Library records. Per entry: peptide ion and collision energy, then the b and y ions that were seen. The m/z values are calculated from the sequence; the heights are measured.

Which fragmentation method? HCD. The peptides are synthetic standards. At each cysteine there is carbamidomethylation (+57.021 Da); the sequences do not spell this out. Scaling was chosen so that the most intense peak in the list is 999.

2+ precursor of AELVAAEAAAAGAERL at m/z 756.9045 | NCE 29
132.102 55 y1
201.087 538 b2
288.203 63 y2
314.171 820 b3
413.239 223 b4
417.246 49 y3
484.277 201 b5
488.283 81 y4
545.304 384 y5
555.314 138 b6
600.323 22 y13^2
616.341 362 y6
684.356 113 b7
687.378 474 y7
755.393 88 b8
758.416 548 y8
826.430 92 b9
829.453 499 y9
897.468 51 b10
958.495 545 y10
1025.526 26 b12
1029.532 736 y11
1100.569 999 y12
1199.638 193 y13
1312.722 48 y14

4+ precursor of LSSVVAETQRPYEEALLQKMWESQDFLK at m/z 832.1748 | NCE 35
147.113 677 y1
201.123 999 b2
204.136 51 y3^2
260.197 376 y2
288.155 188 b3
387.224 159 b4
407.265 452 y3
486.292 66 b5
522.292 264 y4
650.351 142 y5
656.324 273 y10^2
686.372 64 b7
720.353 120 y11^2
737.383 505 y6
752.373 55 y18^3
776.895 117 y12^2
787.420 68 b8
804.407 84 y19^3
866.425 450 y7
868.956 61 y14^2
923.790 88 y22^3
935.469 72 b24^3
947.469 290 y23^3
980.492 288 y24^3
1013.515 69 y25^3
1042.525 127 y26^3
1052.505 836 y8
1071.536 150 y27^3
1183.545 760 y9
1311.640 434 y10
1402.700 130 b24^2
1420.700 156 y23^2
1439.699 192 y11
1552.783 87 y12

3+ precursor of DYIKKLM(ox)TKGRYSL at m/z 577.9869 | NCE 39
132.102 559 y1
219.134 183 y2
279.098 771 b2
454.749 117 b7^2
486.253 140 y8^2
505.273 115 b8^2
538.298 109 y4
542.795 179 y9^2
569.320 114 b9^2
595.320 999 y5
606.842 501 y10^2
670.890 628 y11^2
723.415 491 y6
727.432 122 y12^2
824.462 635 y7
908.491 277 b7
971.498 311 y8
1084.582 157 y9

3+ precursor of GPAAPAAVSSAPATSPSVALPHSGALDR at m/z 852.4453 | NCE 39
155.081 355 b2
175.119 292 y1
226.119 719 b3
266.148 127 y5^2
290.146 27 y2
297.156 239 b4
378.193 90 y7^2
394.208 68 b5
403.230 22 y3
426.720 73 y8^2
465.246 89 b6
474.267 35 y4
483.262 22 y9^2
531.289 114 y5
536.283 80 b7
618.321 231 y6
635.351 57 b8
660.357 38 y13^2
755.379 94 y7
809.415 29 b10
838.442 14 y17^2
852.432 999 y8
880.452 48 b11
965.516 149 y9
1036.553 220 y10
1135.622 51 y11
1222.654 62 y12
1319.707 321 y13
1406.739 97 y14
1507.786 57 y15
1578.823 22 y16
1675.876 94 y17

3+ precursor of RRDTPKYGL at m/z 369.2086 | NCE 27
132.102 451 y1
157.108 56 b2^2
189.123 387 y2
214.622 999 b3^2
265.146 100 b4^2
289.171 24 y5^2
352.187 53 y3
377.720 963 b6^2
428.236 151 b3
459.251 312 b7^2
475.259 55 y8^2
480.282 84 y4
487.762 690 b8^2
577.334 152 y5
626.337 51 b5
678.382 260 y6

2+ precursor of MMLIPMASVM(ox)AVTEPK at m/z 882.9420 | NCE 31
147.113 23 y1
244.166 98 y2
263.088 979 b2
376.172 999 b3
474.256 24 y4
489.252 20 y9^2
489.256 20 b4
573.324 19 y5
638.817 224 y12^2
644.361 52 y6
695.359 46 y13^2
791.397 53 y7
890.465 18 y8
977.497 74 y9
1048.534 80 y10
1179.575 30 y11
1276.628 839 y12

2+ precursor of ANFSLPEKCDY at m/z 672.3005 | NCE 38
182.081 117 y1
186.087 999 b2
297.108 41 y2
333.156 188 b3
406.168 44 y6^2
420.188 73 b4
444.235 22 b8^2
457.139 175 y3
585.234 480 y4
714.276 90 y5
811.329 660 y6
924.413 69 y7
1011.445 24 y8
1158.514 6 y9
1162.520 8 b10

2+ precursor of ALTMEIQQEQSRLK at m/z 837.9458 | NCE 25
147.113 128 y1
185.128 186 b2
260.197 119 y2
286.176 305 b3
416.298 123 y3
417.217 57 b4
503.330 207 y4
546.259 439 b5
565.320 122 y9^2
629.841 144 y10^2
631.389 278 y5
659.343 227 b6
695.361 455 y11^2
708.351 247 b12^2
745.885 999 y12^2
760.431 231 y6
764.893 65 b13^2
787.402 81 b7
802.427 76 y13^2
888.490 458 y7
915.460 100 b8
1016.548 758 y8
1129.632 454 y9
1258.675 366 y10
1389.715 153 y11
1415.695 165 b12
1490.763 103 y12
1528.779 92 b13

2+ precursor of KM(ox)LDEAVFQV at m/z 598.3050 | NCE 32
118.086 67 y1
246.145 173 y2
276.138 512 b2
317.149 6 b5^2
352.668 18 b6^2
389.222 34 b3
393.213 73 y3
475.736 7 b8^2
504.249 73 b4
539.766 5 b9^2
633.291 122 b5
704.328 476 b6
803.397 999 b7
950.465 193 b8
1078.524 28 b9

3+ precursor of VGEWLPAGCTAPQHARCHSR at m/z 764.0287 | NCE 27
157.097 6 b2
175.119 8 y1
286.140 34 b3
472.219 53 b4
559.241 8 y4
585.303 98 b5
769.347 35 y13^2
804.865 25 y14^2
853.392 999 y15^2
909.934 110 y16^2
1002.973 42 y17^2
1058.484 9 b19^2
1067.495 8 y18^2
1096.005 13 y19^2

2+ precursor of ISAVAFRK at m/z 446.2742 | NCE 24
147.113 28 y1
201.123 360 b2
261.163 12 y4^2
272.160 164 b3
303.214 33 y2
310.698 91 y5^2
346.216 547 y6^2
371.229 65 b4
373.221 12 b7^2
389.732 932 y7^2
442.266 16 b5
450.282 203 y3
521.319 818 y4
589.334 3 b6
620.388 489 y5
691.425 946 y6
745.436 39 b7
778.457 999 y7

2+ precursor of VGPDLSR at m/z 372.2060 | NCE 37
157.097 84 b2
175.119 296 y1
262.151 169 y2
294.161 239 y5^2
322.672 7 y6^2
375.235 784 y3
490.262 999 y4
569.293 8 b6
587.315 176 y5
644.336 471 y6